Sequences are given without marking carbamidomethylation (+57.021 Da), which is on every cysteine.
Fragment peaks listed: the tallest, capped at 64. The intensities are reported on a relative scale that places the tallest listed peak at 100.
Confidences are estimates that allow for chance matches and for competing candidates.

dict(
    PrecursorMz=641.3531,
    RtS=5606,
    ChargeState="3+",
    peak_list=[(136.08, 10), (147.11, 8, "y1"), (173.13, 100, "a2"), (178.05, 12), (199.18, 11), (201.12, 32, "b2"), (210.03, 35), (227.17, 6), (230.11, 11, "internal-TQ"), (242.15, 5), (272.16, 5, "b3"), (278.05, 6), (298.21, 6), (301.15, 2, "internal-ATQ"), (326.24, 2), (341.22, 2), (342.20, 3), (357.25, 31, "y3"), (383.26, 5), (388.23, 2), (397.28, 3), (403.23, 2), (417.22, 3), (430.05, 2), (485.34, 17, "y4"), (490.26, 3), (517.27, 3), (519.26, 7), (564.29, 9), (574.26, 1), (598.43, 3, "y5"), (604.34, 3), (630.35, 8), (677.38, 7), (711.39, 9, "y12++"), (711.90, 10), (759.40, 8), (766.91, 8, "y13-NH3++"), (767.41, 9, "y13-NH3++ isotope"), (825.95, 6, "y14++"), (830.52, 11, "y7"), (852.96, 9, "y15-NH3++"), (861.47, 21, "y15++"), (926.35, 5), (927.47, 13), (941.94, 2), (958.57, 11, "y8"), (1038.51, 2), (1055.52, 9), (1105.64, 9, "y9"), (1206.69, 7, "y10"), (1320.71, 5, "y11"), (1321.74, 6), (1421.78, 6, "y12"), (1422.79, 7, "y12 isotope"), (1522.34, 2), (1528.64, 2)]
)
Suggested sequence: SIATQTNTFQTMIKPIK (confident)
Chemical formula: C85H144N22O26S
Precursor error: +1.7 ppm
Intensity explained: 60%
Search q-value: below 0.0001
Protein: DUF19 domain-containing protein (C39E9.8, Q18541)
Residues: 136-152
Taxon: Caenorhabditis elegans
Observed mass: 1921.037 Da
Probable second peptide in the scan: ILQSYLFNQR/2 at m/z 641.35, with 227.17 -> b2 | 417.22 -> y3 | 564.29 -> y4 | 927.47 -> y7 | 1055.52 -> y8

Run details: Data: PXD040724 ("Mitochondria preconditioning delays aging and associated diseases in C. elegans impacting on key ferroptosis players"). Biological source: Caenorhabditis elegans. The study asks whether mild iron depletion, through frataxin silencing or the iron chelator bipyridine, protects C. elegans against hypoxia-, age- and proteotoxicity-induced neuromuscular decline, possibly by counteracting ferroptosis. Proteomics of worm lysates was used to examine the mechanism. Sample details: material: whole worms; extract: tryptic digest of worm lysate. The proteins underwent trypsin digestion. Spectrometer: Q Exactive.